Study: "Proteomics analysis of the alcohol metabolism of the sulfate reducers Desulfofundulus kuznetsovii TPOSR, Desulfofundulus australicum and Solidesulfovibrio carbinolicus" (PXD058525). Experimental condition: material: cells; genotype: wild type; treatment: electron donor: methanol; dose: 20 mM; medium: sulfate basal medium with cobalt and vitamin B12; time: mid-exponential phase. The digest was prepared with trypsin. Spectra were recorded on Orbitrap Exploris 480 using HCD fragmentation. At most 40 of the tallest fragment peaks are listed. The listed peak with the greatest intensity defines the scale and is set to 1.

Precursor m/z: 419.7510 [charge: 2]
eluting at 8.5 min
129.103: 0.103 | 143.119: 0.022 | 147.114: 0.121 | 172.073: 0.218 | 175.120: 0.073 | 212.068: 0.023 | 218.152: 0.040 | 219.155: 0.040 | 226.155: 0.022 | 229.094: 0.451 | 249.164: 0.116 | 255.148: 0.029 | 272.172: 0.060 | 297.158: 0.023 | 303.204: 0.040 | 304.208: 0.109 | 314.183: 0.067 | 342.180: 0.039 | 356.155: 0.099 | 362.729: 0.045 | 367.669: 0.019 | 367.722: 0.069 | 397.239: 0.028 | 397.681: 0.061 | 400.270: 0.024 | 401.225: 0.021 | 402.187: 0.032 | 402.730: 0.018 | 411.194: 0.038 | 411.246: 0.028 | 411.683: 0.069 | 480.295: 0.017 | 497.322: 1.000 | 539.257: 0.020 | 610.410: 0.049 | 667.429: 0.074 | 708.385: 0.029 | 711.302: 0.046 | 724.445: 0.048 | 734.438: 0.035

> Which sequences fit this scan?
NGGIPKPR (confidence 99%)

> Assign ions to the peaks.
172.073 (b2), 175.120 (y1), 212.068 (b3-NH3), 226.155 (PK internal), 229.094 (b3), 249.164 (y4++), 255.148 (y2-NH3), 272.172 (y2), 314.183 (a4), 342.180 (b4), 362.729 (y7++), 400.270 (y3), 480.295 (y4-NH3), 497.322 (y4), 610.410 (y5), 667.429 (y6), 724.445 (y7)

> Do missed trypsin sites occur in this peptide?
The peptide contains none.

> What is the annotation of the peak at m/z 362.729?
m/z 362.729 is identified as y7++, representing the last 7 residues (GGIPKPR), charge 2+.

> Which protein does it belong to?
Protease HtpX homolog (htpX, A0A4P6HRL3, Solidesulfovibrio carbinolicus), residues 80 to 87.